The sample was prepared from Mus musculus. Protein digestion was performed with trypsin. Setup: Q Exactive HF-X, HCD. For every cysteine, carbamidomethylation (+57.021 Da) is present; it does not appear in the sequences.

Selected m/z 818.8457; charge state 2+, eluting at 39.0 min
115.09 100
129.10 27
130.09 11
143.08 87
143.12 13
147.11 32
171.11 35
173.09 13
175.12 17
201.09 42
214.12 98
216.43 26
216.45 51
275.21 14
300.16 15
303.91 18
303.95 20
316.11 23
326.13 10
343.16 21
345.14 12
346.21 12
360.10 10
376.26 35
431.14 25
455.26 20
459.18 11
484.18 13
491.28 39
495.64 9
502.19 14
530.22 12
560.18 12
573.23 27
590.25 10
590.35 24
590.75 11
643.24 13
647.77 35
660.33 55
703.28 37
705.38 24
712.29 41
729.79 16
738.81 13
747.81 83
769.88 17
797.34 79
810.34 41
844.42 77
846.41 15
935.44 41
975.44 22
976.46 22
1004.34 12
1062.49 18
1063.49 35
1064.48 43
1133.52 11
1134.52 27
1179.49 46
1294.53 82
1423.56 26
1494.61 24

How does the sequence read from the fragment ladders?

Precursor at m/z 818.8457 and 2+, hence neutral mass 1635.677 Da.

From a start of water plus a proton (19.018), the y ions read from the C-terminal end:
y1 147.11: +128.09 = K
y2 275.21: +128.10 = K
y3 376.26: +101.05 = T
y4 491.28: +115.02 = D
y5 590.35: +99.07 = V
y6 705.38: +115.03 = D
y8 935.44: +230.06 = perhaps D + D
y9 1064.48: +129.04 = E
y10 1179.49: +115.01 = D
y11 1294.53: +115.04 = D
y12 1423.56: +129.03 = E
y13 1494.61: +71.05 = A
From the last y ion to the whole peptide (MH+): 142.07 = perhaps A + A

b-ion series, N-terminus onward, starting at 1.007 (a proton):
b 143.08: +142.07 = perhaps A + A
b 214.12: +71.04 = A
b 343.16: +129.04 = E

The steps fix {142.07}AEDDE{230.06}DVDTKK, where a mass stands for residues that they leave open.

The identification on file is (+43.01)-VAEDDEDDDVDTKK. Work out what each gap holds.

(+43.01)-V weighs 142.074, for the gap of 142.07.
DD weighs 230.054, for the gap of 230.06.
Peptide mass: 1635.675 Da (calculated).

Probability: 0.90
Fragment ions: 147.11 = y1, 275.21 = y2, 376.26 = y3, 491.28 = y4, 590.35 = y5, 705.38 = y6, 935.44 = y8, 1064.48 = y9, 1179.49 = y10, 590.25 = y10^2, 1294.53 = y11, 647.77 = y11^2, 1423.56 = y12, 712.29 = y12^2, 1494.61 = y13, 747.81 = y13^2, 143.08 = b1, 214.12 = b2, 343.16 = b3, 129.10 = y1-H2O, 130.09 = y1-NH3, 703.28 = y12-H2O^2, 115.09 = a1, 810.34 = precursor-NH3^2, 173.09 = internal-AE-CO, 201.09 = internal-AE, 316.11 = internal-AED, 360.10 = internal-EDD, 431.14 = internal-AEDD, 590.75 = y10^2 iso1